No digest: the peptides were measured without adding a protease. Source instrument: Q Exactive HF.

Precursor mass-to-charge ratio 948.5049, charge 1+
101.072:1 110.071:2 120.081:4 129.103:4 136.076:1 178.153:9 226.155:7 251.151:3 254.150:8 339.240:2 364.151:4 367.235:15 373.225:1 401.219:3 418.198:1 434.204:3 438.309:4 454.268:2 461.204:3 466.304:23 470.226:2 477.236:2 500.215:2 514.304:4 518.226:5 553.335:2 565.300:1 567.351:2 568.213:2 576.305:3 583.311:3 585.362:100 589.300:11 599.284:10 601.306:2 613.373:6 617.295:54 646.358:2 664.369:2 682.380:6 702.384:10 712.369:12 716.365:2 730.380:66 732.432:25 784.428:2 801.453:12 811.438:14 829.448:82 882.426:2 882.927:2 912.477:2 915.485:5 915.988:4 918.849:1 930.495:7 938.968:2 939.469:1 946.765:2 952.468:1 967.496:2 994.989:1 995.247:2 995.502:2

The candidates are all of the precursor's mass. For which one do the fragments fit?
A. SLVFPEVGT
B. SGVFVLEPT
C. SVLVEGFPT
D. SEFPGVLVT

Select D (SEFPGVLVT). Matched ions (b and y): 1 for A, 1 for B, 1 for C and 8 for D.

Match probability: 0.99
Peaks accounted for: 120.081 (immonium F); 254.150 (PGV internal); 364.151 (b3); 367.235 (PGVL internal); 401.219 (FPGV internal); 461.204 (b4); 466.304 (PGVLV internal); 500.215 (b5-H2O); 518.226 (b5); 567.351 (y6-H2O); 585.362 (y6); 589.300 (a6); 599.284 (b6-H2O); 617.295 (b6); 702.384 (a7); 712.369 (b7-H2O); 730.380 (b7); 732.432 (y7); 801.453 (a8); 811.438 (b8-H2O); 829.448 (b8); 930.495 (parent-H2O)